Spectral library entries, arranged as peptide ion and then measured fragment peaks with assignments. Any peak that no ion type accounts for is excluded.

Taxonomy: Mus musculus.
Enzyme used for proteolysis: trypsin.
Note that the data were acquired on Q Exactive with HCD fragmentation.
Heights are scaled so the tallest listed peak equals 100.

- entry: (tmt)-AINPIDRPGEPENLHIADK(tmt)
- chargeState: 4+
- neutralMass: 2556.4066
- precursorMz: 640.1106
Mz 110.072 Int 100 <Imm-H>
Mz 376.276 Int 58 <y1>
Mz 562.340 Int 57 <y3>
Mz 817.432 Int 53 <b13^2 iso1>
Mz 816.931 Int 48 <b13^2>
Mz 230.170 Int 33 <intact tag>
Mz 675.424 Int 30 <y4>
Mz 528.335 Int 24 <b3>
Mz 646.862 Int 20 <b10^2>
Mz 873.473 Int 17 <b14^2>
Mz 301.207 Int 16 <b1>
Mz 491.303 Int 15 <y2>
Mz 760.411 Int 15 <b12^2 iso1>
Mz 759.910 Int 14 <b12^2>
Mz 223.156 Int 12 <int LH-CO>
Mz 414.292 Int 11 <b2>
Mz 853.499 Int 10 <b6>
Mz 251.150 Int 8 <int LH>
Mz 341.146 Int 6 <int PEN>
Mz 273.213 Int 6 <a1>
Mz 505.303 Int 5 <b7^2>
Mz 808.922 Int 4 <b13-NH3^2 iso1>
Mz 812.484 Int 4 <y5>
Mz 406.745 Int 4 <y5^2>
Mz 227.103 Int 4 <int EP>
Mz 808.422 Int 3 <b13-NH3^2>
Mz 386.297 Int 3 <a2>
Mz 284.124 Int 3 <int PGE>
Mz 738.472 Int 2 <b5>
Mz 500.340 Int 2 <a3>
Mz 440.226 Int 1 <int RPGE>
Mz 199.108 Int 1 <int EP-CO>
Confidence: 99%

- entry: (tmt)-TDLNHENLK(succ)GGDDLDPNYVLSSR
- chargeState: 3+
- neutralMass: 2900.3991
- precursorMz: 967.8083
Mz 935.494 Int 100 <y8>
Mz 110.072 Int 35 <Imm-H>
Mz 230.170 Int 22 <intact tag>
Mz 673.371 Int 17 <b4>
Mz 446.244 Int 12 <b2>
Mz 212.103 Int 11 <int PN>
Mz 527.262 Int 10 <b7^2>
Mz 175.119 Int 10 <y1>
Mz 470.240 Int 9 <b6^2>
Mz 375.166 Int 9 <int PNY>
Mz 462.267 Int 9 <y4>
Mz 561.335 Int 7 <y5>
Mz 518.749 Int 6 <b7-NH3^2>
Mz 918.476 Int 6 <y8-NH3>
Mz 349.184 Int 6 <y3>
Mz 405.719 Int 6 <b5^2>
Mz 252.109 Int 5 <int NH>
Mz 917.487 Int 5 <y8-H2O>
Mz 267.109 Int 5 <int HE>
Mz 201.124 Int 5 <int LS>
Mz 136.076 Int 5 <Imm-Y>
Mz 983.961 Int 5 <b15^2>
Mz 724.402 Int 4 <y6>
Mz 474.234 Int 4 <int PNYV>
Mz 689.349 Int 4 <b9-NH3^2>
Mz 381.152 Int 4 <int NHE>
Mz 559.328 Int 4 <b3>
Mz 810.428 Int 3 <b5>
Mz 363.141 Int 3 <int NHE-H2O>
Mz 158.092 Int 3 <y1-NH3>
Mz 1507.697 Int 3 <y14>
Mz 249.099 Int 3 <int HE-H2O>
Mz 1279.635 Int 3 <y11 iso1>
Mz 1166.599 Int 3 <b8>
Mz 1050.519 Int 3 <y9>
Mz 112.087 Int 3 <Imm-R-NH3>
Mz 224.114 Int 3 <int NH-CO>
Mz 838.441 Int 3 <y7>
Mz 262.151 Int 3 <y2>
Mz 229.118 Int 3 <int DL>
Mz 1278.628 Int 3 <y11>
Mz 697.859 Int 3 <b9^2>
Confidence: 90%

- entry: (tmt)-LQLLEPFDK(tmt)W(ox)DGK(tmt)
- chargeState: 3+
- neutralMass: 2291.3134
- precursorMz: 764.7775
Mz 230.170 Int 100 <intact tag>
Mz 433.297 Int 45 <y2>
Mz 471.313 Int 36 <b2>
Mz 584.397 Int 22 <b3>
Mz 554.332 Int 21 <y5^2>
Mz 343.254 Int 20 <b1>
Mz 826.522 Int 19 <b5>
Mz 120.081 Int 16 <Imm-F>
Mz 315.260 Int 15 <a1>
Mz 697.481 Int 13 <b4>
Mz 376.275 Int 12 <y1>
Mz 733.906 Int 10 <y8^2>
Mz 732.385 Int 9 <y4-H2O>
Mz 556.402 Int 8 <a3>
Mz 548.323 Int 7 <y3>
Mz 1186.676 Int 5 <b8 iso1>
Mz 675.366 Int 5 <int DK(tmt)W(ox)>
Mz 1034.514 Int 5 <int PFDK(tmt)W(ox)D>
Mz 750.400 Int 5 <y4>
Mz 443.318 Int 5 <a2>
Mz 930.518 Int 4 <b11^2>
Mz 1185.668 Int 4 <b8>
Mz 798.526 Int 4 <a5>
Mz 366.698 Int 4 <y4-H2O^2>
Mz 242.150 Int 3 <int QL>
Mz 101.071 Int 3 <Imm-Q>
Mz 669.483 Int 3 <a4>
Mz 1466.797 Int 3 <y8>
Confidence: 90%